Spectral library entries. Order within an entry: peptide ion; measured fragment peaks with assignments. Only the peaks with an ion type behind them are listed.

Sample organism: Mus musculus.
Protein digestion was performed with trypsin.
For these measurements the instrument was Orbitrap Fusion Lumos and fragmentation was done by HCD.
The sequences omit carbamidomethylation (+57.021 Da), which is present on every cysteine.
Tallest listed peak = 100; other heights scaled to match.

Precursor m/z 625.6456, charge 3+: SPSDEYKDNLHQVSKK
129.1023 (81) y1-H2O
130.0852 (24) y1-NH3
147.1125 (37) y1
157.0969 (59) a2
185.0920 (60) b2
216.1333 (18) int. SK
477.2789 (17) y8 2+
564.2827 (15) y14 3+
589.3651 (16) y5
598.8430 (16) y10 2+
619.6452 (38) p-H2O 3+
619.9785 (64) p-NH3 3+
643.7812 (18) b11 2+
680.3665 (27) y11 2+
726.4175 (23) y6
744.8841 (23) y12 2+
757.3425 (15) b13 2+
802.4003 (27) y13 2+
837.4042 (21) y14-NH3 2+
845.9191 (100) y14 2+
1068.5680 (15) y9
P(correct): 0.99

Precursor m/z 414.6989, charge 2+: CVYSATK
129.1023 (56) y1-H2O
130.0863 (12) y1-NH3
133.0429 (18) a1
136.0757 (27) immonium Y
147.1131 (23) y1
230.1506 (9) y2-H2O
232.1115 (100) a2
248.1597 (21) y2
260.1029 (15) b2
301.1875 (11) y3-H2O
319.1983 (11) y3
406.2315 (33) y4
569.2937 (64) y5
668.3590 (13) y6
P(correct): 0.99

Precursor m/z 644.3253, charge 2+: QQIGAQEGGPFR
120.0810 (31) immonium F
239.1134 (21) b2-H2O
240.0973 (27) b2-NH3
257.1251 (27) b2
353.1831 (14) b3-NH3
410.2031 (15) b4-NH3
533.2853 (39) y5
635.3184 (100) p-H2O 2+
662.3291 (22) y6
790.3808 (23) y7
861.4186 (18) y8
918.4417 (80) y9
1031.5258 (51) y10
P(correct): 0.99

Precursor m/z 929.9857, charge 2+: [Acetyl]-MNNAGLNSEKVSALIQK
129.1014 (37) y1-H2O
147.1120 (32) y1
174.0582 (22) b1
229.0925 (56) int. NN
242.1488 (19) int. IQ
257.1603 (55) y2-H2O
258.1443 (76) y2-NH3
275.1725 (81) y2
288.1001 (28) b2
388.2566 (64) y3
402.1444 (97) b3
473.1816 (100) b4
501.3379 (26) y4
513.1730 (34) b5-NH3
530.2031 (74) b5
659.4085 (53) y6
693.8971 (24) y13 2+
694.4005 (24) y13 2+ isotope
729.4108 (31) y14 2+
758.4705 (30) y7
921.4810 (57) p-NH3 2+
1102.6293 (31) y10
1103.6351 (38) y10 isotope
1200.5679 (29) b11
1216.7002 (58) y11
1358.6135 (19) b13
1386.7922 (87) y13
1471.7307 (24) b14
P(correct): 0.99